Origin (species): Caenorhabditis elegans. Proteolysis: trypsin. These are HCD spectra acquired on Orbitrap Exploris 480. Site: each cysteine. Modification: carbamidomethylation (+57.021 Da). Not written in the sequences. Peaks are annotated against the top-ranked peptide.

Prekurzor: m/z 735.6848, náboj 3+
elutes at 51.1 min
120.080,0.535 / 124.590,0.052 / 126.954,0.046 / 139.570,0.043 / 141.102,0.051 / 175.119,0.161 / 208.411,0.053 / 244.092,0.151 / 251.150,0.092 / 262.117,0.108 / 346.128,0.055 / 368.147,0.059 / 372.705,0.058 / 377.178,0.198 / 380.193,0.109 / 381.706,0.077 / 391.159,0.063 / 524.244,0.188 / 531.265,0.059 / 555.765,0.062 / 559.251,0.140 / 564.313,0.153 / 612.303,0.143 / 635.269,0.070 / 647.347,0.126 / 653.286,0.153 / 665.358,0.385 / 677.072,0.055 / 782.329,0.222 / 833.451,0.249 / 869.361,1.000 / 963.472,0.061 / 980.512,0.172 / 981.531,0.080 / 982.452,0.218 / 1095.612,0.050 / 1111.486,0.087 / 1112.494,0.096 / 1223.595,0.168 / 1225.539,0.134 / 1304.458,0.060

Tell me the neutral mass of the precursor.
2204.033 Da. Working: subtract the proton mass 1.00728 from the m/z, then multiply by 3.

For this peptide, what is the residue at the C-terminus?
R, arginine.

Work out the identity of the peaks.
175.119 y1, 377.178 y3, 524.244 y4, 653.286 y5, 782.329 y6, 869.361 y7, 982.452 y8, 1111.486 y9, 1225.539 y10, 251.150 b2, 380.193 b3, 564.313 b5, 665.358 b6, 381.706 b7^2+, 833.451 b8, 980.512 b9, 1223.595 b11, 612.303 b11^2+, 635.269 y5-H2O, 647.347 b6-H2O, 372.705 b7-H2O^2+, 244.092 int NE, 262.117 int FN, 391.159 int FNE, 559.251 int PAFNE, 120.080 immonium F, 1112.494 y9 13C

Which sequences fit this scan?
LHELATPAFNEISEEFSDR (almost certain)

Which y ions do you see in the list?
y1, y3, y4, y5, y6, y7, y8, y9 and y10.

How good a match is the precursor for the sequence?
m/z (calc) = 735.6868; error = -2.7 ppm.

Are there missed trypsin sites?
The peptide contains none.